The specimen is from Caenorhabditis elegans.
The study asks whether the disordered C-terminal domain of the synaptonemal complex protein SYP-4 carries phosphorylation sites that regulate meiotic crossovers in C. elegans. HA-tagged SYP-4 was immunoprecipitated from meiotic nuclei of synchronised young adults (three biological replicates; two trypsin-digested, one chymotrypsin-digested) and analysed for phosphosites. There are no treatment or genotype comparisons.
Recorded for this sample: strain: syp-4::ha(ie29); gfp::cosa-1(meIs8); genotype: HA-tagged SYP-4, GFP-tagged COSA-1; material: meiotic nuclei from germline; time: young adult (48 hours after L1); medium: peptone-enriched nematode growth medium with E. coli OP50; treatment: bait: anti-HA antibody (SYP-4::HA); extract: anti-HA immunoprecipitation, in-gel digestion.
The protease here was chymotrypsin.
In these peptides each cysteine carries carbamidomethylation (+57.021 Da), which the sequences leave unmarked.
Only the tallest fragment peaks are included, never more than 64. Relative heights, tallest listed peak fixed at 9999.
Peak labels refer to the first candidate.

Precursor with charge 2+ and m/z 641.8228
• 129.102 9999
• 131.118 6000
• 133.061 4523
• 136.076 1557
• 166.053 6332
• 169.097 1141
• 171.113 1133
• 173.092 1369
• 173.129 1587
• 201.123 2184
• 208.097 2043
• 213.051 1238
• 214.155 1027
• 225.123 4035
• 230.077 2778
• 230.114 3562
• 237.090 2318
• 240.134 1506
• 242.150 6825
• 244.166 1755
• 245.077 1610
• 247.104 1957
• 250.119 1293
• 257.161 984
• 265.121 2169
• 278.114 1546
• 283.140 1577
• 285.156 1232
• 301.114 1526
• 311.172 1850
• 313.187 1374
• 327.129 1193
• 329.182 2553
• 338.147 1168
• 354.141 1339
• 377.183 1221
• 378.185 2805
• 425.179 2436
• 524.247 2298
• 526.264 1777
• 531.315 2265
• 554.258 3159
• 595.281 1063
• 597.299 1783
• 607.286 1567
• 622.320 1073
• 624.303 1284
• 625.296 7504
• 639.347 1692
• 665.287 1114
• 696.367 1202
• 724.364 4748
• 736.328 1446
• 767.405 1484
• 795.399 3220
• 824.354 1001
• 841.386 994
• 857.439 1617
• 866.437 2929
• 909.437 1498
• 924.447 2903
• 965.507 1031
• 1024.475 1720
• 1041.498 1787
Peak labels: y1 +N at 133.06 | y2 +N at 247.10 | y8 at 841.39 | y10 +SL at 1041.50 | b2 +LQ at 242.15 | b3 +S at 329.18 | b7 at 795.40 | b8 +A at 866.44 | b9 +V at 965.51 | y2-NH3 at 230.08 | y3-NH3 at 301.11 | y8-NH3 at 824.35 | y10-NH3 at 1024.48 | b2-NH3 at 225.12 | b3-H2O at 311.17 | a2 at 214.16 | a7 at 767.41 | int. VAN at 285.16 | int. EHA at 338.15 | int. SEH at 354.14 | int. SEHA at 425.18
Sequences that fit:
- LQSLSEHAVANN, probability 99%
Matched intensity: 32% | Taxon: Caenorhabditis elegans | Measured neutral mass: 1281.631 Da | Residues whose order the peaks leave open: L1-Q2, S5-H7